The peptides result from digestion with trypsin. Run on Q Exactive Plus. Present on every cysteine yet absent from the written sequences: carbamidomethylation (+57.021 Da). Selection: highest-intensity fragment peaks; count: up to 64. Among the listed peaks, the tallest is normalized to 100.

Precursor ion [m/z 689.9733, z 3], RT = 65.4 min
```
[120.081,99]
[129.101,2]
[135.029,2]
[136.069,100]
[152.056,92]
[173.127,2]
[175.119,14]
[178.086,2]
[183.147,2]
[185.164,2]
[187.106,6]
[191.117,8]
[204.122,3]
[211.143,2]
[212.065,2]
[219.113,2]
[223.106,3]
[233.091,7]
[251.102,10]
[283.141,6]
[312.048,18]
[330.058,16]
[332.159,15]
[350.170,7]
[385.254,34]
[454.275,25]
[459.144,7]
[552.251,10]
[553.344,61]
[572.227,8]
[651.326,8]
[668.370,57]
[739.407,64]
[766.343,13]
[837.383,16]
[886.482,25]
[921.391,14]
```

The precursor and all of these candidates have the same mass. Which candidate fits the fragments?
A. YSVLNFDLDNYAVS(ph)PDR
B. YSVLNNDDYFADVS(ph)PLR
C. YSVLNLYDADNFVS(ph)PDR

B: YSVLNNDDYFADVS(ph)PLR.

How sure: 99%
Identified fragments:
120.081  imm F
739.407  y7-H3PO4+
553.344  y5-H3PO4+
668.370  y6-H3PO4+
385.254  y3+
454.275  y4-H3PO4+
886.482  y8-H3PO4+
837.383  y7+
332.159  b3-H2O+
921.391  b8+
175.119  y1+
766.343  y6+
552.251  y4+
251.102  b2+
191.117  internal FA-CO
651.326  y5+
350.170  b3+
233.091  b2-H2O+
459.144  internal NNDD
187.106  internal SV
223.106  a2+
211.143  internal PL
219.113  internal FA
183.147  internal PL-CO